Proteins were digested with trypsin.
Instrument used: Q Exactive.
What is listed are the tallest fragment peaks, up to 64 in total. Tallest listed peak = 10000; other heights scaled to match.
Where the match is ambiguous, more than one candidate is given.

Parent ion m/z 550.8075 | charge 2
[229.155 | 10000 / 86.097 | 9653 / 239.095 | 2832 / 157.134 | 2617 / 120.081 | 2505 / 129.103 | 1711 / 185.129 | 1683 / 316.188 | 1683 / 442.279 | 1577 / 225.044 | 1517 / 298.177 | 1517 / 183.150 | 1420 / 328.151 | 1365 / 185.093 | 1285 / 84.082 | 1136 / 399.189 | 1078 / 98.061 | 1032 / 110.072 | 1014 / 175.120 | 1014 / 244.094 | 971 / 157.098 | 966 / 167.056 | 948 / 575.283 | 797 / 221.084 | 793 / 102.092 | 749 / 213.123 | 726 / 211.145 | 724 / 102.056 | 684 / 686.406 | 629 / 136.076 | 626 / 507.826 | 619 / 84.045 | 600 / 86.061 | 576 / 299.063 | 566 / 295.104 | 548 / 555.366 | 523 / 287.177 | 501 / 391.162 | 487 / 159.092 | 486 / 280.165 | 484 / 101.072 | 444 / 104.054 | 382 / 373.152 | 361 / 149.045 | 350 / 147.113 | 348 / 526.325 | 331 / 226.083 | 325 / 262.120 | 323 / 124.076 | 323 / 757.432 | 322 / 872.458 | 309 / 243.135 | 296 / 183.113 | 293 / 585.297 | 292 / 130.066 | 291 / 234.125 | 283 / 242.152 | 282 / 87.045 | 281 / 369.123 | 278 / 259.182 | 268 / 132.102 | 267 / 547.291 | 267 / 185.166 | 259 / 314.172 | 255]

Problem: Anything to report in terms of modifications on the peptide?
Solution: No modification to report.

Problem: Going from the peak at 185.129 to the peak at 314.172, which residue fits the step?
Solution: The difference is 129.043, which corresponds to glutamate (E), residue mass 129.043.

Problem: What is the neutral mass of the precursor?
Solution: First m/z − 1.00728, then × 2: 1099.600 Da.

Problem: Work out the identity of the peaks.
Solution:
132.102 → y1
229.155 → y2
316.188 → y3
526.325 → y5
185.129 → b2
314.172 → b3
575.283 → b5
872.458 → b8
211.145 → y2-H2O
298.177 → y3-H2O
157.134 → a2
547.291 → a5
157.098 → internal SP-CO
185.093 → internal SP
226.083 → internal EN-H2O
234.125 → internal NF-CO
243.135 → internal IE
244.094 → internal EN
262.120 → internal NF
373.152 → internal ENF-H2O
391.162 → internal ENF
84.045 → imm(E-H2O)
86.097 → imm(L/I)
102.056 → imm(E)
120.081 → imm(F)

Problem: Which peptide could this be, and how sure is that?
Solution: AIENFPISPL (almost certain)

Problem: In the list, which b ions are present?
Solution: b2, b3, b5 and b8.

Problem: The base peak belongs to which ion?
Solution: The m/z 229.155 peak is y2, meaning the last 2 residues (PL), charge 1+.

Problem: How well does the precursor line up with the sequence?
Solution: That is an error of +8.2 ppm, since the calculated m/z is 550.8030.

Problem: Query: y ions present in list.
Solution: y1, y2, y3 and y5.